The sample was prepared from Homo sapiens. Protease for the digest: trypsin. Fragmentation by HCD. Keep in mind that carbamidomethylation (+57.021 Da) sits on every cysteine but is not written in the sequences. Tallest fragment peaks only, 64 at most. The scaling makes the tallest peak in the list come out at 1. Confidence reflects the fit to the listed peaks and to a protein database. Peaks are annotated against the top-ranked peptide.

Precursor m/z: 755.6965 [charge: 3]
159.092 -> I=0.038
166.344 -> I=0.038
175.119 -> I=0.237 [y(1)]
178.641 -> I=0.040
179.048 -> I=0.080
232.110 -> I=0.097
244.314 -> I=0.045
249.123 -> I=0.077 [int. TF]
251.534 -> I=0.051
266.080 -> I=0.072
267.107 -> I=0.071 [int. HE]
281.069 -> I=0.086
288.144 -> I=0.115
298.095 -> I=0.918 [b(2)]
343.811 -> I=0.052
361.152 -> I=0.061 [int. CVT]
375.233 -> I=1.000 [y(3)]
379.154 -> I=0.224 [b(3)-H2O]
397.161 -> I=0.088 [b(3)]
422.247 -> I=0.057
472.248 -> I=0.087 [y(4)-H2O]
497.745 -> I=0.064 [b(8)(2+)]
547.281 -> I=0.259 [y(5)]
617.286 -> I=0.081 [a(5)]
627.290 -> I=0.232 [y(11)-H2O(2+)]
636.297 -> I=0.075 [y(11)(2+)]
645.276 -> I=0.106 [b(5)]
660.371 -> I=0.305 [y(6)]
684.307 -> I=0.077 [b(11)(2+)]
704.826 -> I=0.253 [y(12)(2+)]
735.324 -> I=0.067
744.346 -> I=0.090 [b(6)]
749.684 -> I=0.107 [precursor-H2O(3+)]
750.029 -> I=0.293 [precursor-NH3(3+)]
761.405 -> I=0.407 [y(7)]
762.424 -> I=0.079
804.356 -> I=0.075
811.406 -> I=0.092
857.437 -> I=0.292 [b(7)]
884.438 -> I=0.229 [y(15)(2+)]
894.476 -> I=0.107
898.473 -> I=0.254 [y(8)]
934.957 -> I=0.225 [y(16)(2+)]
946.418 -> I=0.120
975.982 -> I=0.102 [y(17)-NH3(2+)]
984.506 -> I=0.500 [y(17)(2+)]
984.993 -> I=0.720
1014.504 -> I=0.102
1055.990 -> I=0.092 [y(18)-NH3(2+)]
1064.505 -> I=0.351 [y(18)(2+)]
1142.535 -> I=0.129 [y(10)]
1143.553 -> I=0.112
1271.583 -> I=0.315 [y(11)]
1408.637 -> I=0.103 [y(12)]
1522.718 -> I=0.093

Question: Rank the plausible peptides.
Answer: HCVTFVLHEEDHTLGN[+0.9840]SLR (near certain)

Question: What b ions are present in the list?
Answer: b2, b3, b5, b6, b7, b8 and b11.

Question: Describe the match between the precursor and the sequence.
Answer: m/z (calc) = 755.6954; error = +1.4 ppm.

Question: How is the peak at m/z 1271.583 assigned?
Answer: The peak at m/z 1271.583 belongs to y(11), i.e. the last 11 residues (EEDHTLGNSLR), charge 1+.

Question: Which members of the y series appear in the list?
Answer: y1, y3, y5, y6, y7, y8, y10, y11, y12, y15, y16, y17 and y18.